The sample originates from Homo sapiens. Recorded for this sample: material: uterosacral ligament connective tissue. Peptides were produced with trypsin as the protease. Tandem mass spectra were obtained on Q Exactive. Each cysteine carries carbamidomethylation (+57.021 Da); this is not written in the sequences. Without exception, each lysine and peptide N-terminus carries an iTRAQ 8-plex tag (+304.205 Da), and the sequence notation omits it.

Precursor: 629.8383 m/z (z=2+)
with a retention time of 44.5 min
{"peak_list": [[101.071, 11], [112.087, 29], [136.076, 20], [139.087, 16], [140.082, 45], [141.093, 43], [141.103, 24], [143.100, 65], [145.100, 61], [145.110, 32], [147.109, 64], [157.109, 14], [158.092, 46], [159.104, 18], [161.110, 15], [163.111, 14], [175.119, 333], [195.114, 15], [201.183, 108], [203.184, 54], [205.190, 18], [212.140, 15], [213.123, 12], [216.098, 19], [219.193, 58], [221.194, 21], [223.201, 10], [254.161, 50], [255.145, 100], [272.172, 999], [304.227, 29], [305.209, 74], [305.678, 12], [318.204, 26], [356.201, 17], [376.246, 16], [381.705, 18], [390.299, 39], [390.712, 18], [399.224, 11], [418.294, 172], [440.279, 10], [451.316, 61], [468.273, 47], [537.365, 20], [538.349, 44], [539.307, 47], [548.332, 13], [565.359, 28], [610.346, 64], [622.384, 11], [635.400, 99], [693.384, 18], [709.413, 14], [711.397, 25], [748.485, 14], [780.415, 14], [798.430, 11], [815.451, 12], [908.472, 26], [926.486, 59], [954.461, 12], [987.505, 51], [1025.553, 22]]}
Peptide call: IFGSYDPR - 0.95
Formula: C51[13C]7H87N14[15N]O16; Precursor error: -3.2 ppm; Explained intensity: 57%; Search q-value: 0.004; Organism: Homo sapiens; Neutral mass: 1257.662 Da; Order taken from the database: Y5-D6
Peak identities: imm. R-NH3 (112.087), imm. Y (136.076), y1-H2O (157.109), y1-NH3 (158.092), y1 (175.119), y2-H2O (254.161), y2-NH3 (255.145), y2 (272.172), whole tag (305.209), a1 (390.299), b1 (418.294), a2 (537.365), b2 (565.359), b3 (622.384), b4 (709.413), b6 (987.505)